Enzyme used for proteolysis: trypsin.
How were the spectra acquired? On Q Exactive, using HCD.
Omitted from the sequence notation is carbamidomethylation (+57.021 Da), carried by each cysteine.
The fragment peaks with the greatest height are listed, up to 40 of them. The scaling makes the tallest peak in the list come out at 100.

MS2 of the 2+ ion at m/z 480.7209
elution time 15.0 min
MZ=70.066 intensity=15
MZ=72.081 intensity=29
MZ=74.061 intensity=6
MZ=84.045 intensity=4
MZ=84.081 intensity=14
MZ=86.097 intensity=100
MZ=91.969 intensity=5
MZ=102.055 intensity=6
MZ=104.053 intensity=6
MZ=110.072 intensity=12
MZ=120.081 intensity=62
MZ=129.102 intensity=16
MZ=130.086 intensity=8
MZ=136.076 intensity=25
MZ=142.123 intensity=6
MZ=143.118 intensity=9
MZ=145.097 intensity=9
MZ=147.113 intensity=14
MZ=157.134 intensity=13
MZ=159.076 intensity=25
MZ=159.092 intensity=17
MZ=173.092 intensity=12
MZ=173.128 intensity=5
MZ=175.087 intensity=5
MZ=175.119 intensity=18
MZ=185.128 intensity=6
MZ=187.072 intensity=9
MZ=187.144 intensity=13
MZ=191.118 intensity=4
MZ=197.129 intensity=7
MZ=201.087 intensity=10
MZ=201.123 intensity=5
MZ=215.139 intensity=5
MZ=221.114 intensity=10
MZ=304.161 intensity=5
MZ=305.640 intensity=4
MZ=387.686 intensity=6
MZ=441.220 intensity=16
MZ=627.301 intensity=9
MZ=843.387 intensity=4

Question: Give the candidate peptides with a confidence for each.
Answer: DAFWHER (high, 99%)

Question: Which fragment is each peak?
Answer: 120.081 = imm(F) | 159.076 = a2 | 175.119 = y1 | 159.092 = imm(W) | 441.220 = y3 | 110.072 = imm(H) | 187.072 = b2 | 627.301 = y4 | 387.686 = y5^2 | 102.055 = imm(E) | 304.161 = y2 | 305.640 = y4-NH3^2 | 84.045 = imm(E-H2O)

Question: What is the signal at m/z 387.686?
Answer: m/z 387.686 is due to y5^2, that is, the last 5 residues (FWHER), charge 2+.